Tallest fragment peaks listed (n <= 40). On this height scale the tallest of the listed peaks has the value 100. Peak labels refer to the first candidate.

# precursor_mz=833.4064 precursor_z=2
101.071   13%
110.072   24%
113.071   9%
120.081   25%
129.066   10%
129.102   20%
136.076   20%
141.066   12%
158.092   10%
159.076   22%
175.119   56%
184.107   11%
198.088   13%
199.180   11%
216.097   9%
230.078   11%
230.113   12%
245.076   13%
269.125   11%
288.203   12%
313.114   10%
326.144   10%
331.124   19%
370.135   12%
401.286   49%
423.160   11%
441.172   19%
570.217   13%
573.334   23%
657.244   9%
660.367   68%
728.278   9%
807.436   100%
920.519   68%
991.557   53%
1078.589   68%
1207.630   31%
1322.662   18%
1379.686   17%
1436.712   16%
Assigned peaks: 175.119: y1 +R, 288.203: y2 +L, 401.286: y3 +L, 573.334: y5 +GD, 660.367: y6 +S, 807.436: y7 +F, 920.519: y8 +L, 991.557: y9 +A, 1078.589: y10 +S, 1207.630: y11 +E, 1322.662: y12 +D, 1379.686: y13 +G, 1436.712: y14 +G, 129.066: b2 +AG, 230.113: b3 +T, 158.092: y1-NH3, 269.125: b4-H2O, 326.144: b5-H2O, 441.172: b6-H2O, 570.217: b7-H2O, 657.244: b8-H2O, 728.278: b9-H2O, 101.071: a2, 141.066: GT-H2O internal, 159.076: GT internal, 198.088: GTG-H2O internal, 216.097: GTG internal, 230.078: GGD internal, 245.076: DE internal, 331.124: TGGD internal, 120.081: immonium F
Possible peptides:
  AGTGGDESALFSGDLLR | confident, 99%
PTMs: none; Molecular formula: C70H112N20O27; Calculated mass: 1664.8006 Da; Explained intensity: 86%; Cleavages seen: 14 of 16; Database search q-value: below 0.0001; From protein: Peptide chain release factor 1 (prfA, Q7WQE9); Taxon: Bordetella bronchiseptica; Order taken from the database: A1-G2, G13-D14

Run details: Species sampled: Bordetella bronchiseptica. The study examines how Bordetella species cope with copper excess. Bacteria grown in Stainer-Scholte medium with or without 2 mM CuSO4 were analysed by shotgun proteomics of soluble and insoluble fractions to find copper-induced proteins. The sample: material: cells; medium: Stainer-Scholte medium. Digestion protease: trypsin. What were the spectra measured on? Q Exactive.